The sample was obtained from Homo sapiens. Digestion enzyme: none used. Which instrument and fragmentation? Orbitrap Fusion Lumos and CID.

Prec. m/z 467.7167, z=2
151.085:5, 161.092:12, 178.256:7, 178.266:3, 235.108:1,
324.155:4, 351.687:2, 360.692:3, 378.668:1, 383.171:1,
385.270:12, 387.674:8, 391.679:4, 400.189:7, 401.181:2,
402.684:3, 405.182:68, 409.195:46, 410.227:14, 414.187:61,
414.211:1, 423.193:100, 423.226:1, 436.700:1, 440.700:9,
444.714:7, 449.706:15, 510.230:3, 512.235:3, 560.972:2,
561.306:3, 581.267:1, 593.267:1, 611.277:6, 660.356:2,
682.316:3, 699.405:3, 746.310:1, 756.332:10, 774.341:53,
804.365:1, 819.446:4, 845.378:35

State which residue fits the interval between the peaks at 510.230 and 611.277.
gap=101.047; residue=threonine (T); residue mass=101.048

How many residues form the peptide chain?
9 amino acid residues.

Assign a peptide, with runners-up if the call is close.
ADHVSTYAA
Posterior probability: 99%

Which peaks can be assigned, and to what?
161.092,y2
235.108,internal YA
324.155,y3
378.668,b7-H2O^2+
387.674,b7^2+
414.187,b8-H2O^2+
510.230,b5
512.235,y5
593.267,b6-H2O
611.277,b6
756.332,b7-H2O
774.341,b7
845.378,b8